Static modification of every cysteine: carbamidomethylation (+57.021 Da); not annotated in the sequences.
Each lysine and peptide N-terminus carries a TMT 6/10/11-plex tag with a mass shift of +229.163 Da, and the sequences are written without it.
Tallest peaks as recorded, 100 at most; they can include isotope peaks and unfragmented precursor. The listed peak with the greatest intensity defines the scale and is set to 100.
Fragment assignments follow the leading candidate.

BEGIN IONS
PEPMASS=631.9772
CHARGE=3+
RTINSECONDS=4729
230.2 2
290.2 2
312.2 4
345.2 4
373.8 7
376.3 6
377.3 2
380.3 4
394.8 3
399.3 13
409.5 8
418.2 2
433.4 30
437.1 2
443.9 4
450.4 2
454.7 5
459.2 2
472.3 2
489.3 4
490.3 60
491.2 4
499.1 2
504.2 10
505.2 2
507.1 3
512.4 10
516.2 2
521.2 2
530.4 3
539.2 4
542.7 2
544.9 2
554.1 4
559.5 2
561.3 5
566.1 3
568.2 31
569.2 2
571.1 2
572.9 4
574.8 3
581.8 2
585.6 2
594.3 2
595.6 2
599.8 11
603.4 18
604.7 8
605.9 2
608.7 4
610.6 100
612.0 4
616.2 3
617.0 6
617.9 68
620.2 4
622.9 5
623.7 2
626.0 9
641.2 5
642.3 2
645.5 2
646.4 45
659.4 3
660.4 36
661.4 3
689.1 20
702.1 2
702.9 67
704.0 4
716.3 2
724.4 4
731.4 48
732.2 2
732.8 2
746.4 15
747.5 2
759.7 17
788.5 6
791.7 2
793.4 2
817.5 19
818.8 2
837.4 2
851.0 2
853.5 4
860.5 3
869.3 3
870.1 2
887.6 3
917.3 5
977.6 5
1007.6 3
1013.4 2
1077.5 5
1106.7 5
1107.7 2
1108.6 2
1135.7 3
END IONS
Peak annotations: 312.2 is y2, 399.3 is y3, 490.3 is b2, 491.2 is b2+i, 512.4 is y4, 539.2 is y8(2+), 561.3 is b3, 574.8 is y9(2+), 603.4 is y10(2+), 626.0 is precursor-18(3+), 641.2 is y5, 642.3 is y5+i, 689.1 is b5, 702.9 is y13(2+), 746.4 is b6, 747.5 is b6+i, 759.7 is y14(2+), 788.5 is y6, 817.5 is b7, 860.5 is b14(2+), 917.3 is y7, 977.6 is b8, 1077.5 is y8
Candidate: FLAGAGACEM(ox)ELSHR (99%)
Modifications: oxidation on M10
Formula: C77[13C]4H129N22[15N]O25S2
Theoretical neutral mass: 1892.9076 Da
Backbone bonds with an ion: 13 of 14
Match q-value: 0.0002
Taxon: Paratrimastix pyriformis
Order not fixed by the main ion series: G4-A5

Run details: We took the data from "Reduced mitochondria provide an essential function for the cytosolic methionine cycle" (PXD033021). Sample species: Paratrimastix pyriformis. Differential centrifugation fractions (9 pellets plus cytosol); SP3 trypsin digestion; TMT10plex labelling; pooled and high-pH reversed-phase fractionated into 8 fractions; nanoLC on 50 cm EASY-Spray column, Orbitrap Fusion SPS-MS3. Sample conditions: material: cells; tmt channels: differential centrifugation subcellular fractions (LOPIT). Enzyme: trypsin. Mass spectrometer: Orbitrap Fusion. Fragmentation method: CID. Fragment m/z values are accurate only to about 0.5.